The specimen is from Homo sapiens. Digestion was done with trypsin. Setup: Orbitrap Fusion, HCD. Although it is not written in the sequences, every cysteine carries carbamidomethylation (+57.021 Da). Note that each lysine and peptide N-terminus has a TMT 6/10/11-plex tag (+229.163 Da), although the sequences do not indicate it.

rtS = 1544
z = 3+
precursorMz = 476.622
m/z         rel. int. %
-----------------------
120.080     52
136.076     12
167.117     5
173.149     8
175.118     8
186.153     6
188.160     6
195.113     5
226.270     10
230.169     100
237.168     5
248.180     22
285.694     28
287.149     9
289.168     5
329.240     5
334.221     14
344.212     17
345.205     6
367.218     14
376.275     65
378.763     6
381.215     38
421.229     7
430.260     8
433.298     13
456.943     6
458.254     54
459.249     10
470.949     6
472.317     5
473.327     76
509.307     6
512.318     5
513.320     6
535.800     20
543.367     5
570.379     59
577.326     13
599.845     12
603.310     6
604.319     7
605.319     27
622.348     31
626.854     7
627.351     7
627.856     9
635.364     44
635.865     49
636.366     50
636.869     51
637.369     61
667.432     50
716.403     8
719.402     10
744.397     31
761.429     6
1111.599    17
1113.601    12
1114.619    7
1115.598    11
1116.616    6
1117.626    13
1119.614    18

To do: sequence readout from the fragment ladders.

The precursor at m/z 476.622, charge 3+, has a neutral mass of 1426.844 Da.

y series from the C-terminal end, starting value H2O + H+ (19.018):
y1 376.275: +357.257 = K(+229.16)
y2 473.327: +97.052 = P
y3 570.379: +97.052 = P
y4 667.432: +97.053 = P
Gap from the last y ion to MH+: 760.42 = unidentified residues

Stepping through the b ions from the N-terminus, beginning from a proton (1.007):
b1 344.212: +343.205 = N with the terminal +229.16
b2 458.254: +114.042 = N
b3 605.319: +147.065 = F
b4 761.429: +156.110 = R

Result: NNFRPPPK, 1426.845 Da (calculated).

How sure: confident, 99%
Annotated peaks: 120.080 = imm. F, 167.117 = internal-PP-CO, 195.113 = internal-PP, 230.169 = intact tag, 237.168 = y2^2+, 285.694 = y3^2+, 334.221 = y4^2+, 344.212 = b1, 376.275 = y1, 381.215 = b4^2+, 421.229 = b5-NH3^2+, 430.260 = a2, 458.254 = b2, 470.949 = prec-NH3^3+, 473.327 = y2, 570.379 = y3, 577.326 = a3, 605.319 = b3, 667.432 = y4, 744.397 = b4-NH3, 761.429 = b4